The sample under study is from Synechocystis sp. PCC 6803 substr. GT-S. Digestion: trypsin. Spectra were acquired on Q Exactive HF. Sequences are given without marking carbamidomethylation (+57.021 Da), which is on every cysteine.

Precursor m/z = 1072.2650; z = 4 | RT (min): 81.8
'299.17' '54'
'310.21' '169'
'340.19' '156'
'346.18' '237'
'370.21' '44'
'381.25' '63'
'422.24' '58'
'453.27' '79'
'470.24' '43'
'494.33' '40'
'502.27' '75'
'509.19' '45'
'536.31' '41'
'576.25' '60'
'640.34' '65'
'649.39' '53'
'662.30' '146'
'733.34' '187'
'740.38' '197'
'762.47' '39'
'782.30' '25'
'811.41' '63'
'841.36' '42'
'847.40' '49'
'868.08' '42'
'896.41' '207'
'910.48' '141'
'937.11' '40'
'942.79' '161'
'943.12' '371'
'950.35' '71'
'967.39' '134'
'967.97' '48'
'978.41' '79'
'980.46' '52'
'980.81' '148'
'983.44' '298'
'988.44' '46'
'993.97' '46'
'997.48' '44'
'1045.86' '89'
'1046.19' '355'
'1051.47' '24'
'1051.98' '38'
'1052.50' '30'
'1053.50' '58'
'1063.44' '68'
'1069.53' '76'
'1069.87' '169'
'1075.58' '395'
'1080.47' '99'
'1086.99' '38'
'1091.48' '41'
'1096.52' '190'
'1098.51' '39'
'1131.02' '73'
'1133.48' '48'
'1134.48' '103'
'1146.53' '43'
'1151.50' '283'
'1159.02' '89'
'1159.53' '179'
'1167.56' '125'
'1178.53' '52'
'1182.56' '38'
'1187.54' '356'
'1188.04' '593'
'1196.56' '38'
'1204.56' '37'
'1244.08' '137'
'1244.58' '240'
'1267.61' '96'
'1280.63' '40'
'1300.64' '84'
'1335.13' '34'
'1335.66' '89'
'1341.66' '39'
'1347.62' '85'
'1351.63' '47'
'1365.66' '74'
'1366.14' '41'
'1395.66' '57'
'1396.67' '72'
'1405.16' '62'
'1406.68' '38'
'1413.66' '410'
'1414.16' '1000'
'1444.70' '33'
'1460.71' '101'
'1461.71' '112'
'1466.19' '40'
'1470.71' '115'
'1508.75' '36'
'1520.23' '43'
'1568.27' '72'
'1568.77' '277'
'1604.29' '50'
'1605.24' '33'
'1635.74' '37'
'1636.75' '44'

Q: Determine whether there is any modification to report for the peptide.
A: Nope.

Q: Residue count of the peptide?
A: 39 residues.

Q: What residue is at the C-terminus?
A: Lysine (K).

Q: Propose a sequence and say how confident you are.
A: YSEECLNALAPVLPELIGGSADLTHSNLTELHCSGDFQK (near certain)

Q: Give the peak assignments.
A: int(LNA) = 299.17 | int(PVL) = 310.21 | int(LPE) = 340.19 | int(NALA) = 370.21 | int(LAPV) = 381.25 | y3 = 422.24 | int(LPEL) = 453.27 | b4 = 509.19 | int(PVLPE) = 536.31 | int(PVLPEL) = 649.39 | b6 = 782.30 | y7 = 841.36 | y26+++ = 942.79 | b8-NH3 = 950.35 | b8 = 967.39 | y8 = 978.41 | y27+++ = 980.46 | y17++ = 993.97 | y29+++ = 1045.86 | y18++ = 1051.47 | y18++ isotope = 1051.98 | b9-NH3 = 1063.44 | y30+++ = 1069.53 | y30+++ isotope = 1069.87 | b9 = 1080.47 | y19++ = 1086.99 | y9 = 1091.48 | b10-H2O = 1133.48 | b10-NH3 = 1134.48 | b10 = 1151.50 | y21++ = 1159.02 | y21++ isotope = 1159.53 | y22-H2O++ = 1178.53 | y22++ = 1187.54 | y22++ isotope = 1188.04 | y23++ = 1244.08 | y23++ isotope = 1244.58 | y24++ = 1300.64 | b12 = 1347.62 | y26-NH3++ = 1405.16 | y26++ = 1413.66 | y26++ isotope = 1414.16 | b13 = 1460.71 | y27-NH3++ = 1461.71 | y29++ = 1568.27 | y14 = 1635.74 | y14 isotope = 1636.75

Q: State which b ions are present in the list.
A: b4, b6, b8, b9, b10, b12 and b13.

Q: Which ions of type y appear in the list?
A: y3, y7, y8, y9, y14, y17, y18, y19, y21, y22, y23, y24, y26, y27, y29 and y30.

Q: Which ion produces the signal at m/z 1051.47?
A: The signal at m/z 1051.47 is annotated y18++: the last 18 residues (DLTHSNLTELHCSGDFQK), charge 2+.

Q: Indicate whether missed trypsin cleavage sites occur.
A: There are none.